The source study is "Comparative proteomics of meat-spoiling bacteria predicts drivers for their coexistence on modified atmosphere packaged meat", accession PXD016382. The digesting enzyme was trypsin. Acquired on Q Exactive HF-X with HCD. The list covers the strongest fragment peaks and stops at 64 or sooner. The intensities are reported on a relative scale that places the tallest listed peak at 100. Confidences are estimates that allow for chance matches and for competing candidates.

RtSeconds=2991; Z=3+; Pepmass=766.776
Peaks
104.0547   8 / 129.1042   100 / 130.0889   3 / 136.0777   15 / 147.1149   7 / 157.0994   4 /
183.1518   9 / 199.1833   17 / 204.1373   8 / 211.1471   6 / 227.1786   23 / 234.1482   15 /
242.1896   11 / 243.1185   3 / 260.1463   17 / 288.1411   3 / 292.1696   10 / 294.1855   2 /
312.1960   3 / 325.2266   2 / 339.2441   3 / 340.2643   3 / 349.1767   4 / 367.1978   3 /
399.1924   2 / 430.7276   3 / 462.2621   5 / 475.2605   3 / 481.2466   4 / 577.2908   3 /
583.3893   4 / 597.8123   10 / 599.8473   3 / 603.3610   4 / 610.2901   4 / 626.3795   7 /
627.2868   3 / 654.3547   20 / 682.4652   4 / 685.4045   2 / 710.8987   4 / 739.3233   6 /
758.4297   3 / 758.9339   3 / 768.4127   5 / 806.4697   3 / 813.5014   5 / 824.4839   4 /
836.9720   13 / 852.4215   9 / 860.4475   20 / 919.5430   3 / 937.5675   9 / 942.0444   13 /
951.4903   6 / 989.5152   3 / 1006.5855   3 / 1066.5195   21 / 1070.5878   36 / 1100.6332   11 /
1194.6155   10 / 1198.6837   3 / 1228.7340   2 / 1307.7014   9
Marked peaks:
147.1149	y(1) +K
234.1482	y(2) +S
349.1767	y(3) +D
462.2621	y(4) +I
577.2908	y(5) +D
860.4475	y(8) +PSV
430.7276	y(8)++
1070.5878	y(10) +PL
1198.6837	y(11) +K
599.8473	y(11)++
836.9720	y(15)++
942.0444	y(17)++ +PI
157.0994	b(2) +GV
288.1411	b(3) +M
626.3795	b(6) +KPI
824.4839	b(8) +PT
937.5675	b(9) +L
1100.6332	b(10) +Y
1228.7340	b(11) +K
130.0889	y(1)-NH3
806.4697	b(8)-H2O
129.1042	a(2)
260.1463	a(3)
183.1518	int PI-CO
211.1471	int PI
292.1696	int YK
294.1855	int IPT-H2O
312.1960	int IPT
339.2441	int KPI
399.1924	int PSVD
475.2605	int PTLY
603.3610	int PTLYK
685.4045	int PIPTLY
104.0547	imm. M
136.0777	imm. Y
Candidate: GVMKPIPTLYKPLPSVDIDSK (99%)
Intensity explained: 63%
Backbone bonds with an ion: 14 of 20
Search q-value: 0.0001
Protein's organism: Carnobacterium divergens
Order not shown by the fragments: G1-V2, P5-I6, P7-T8, P12-L13, P14-V16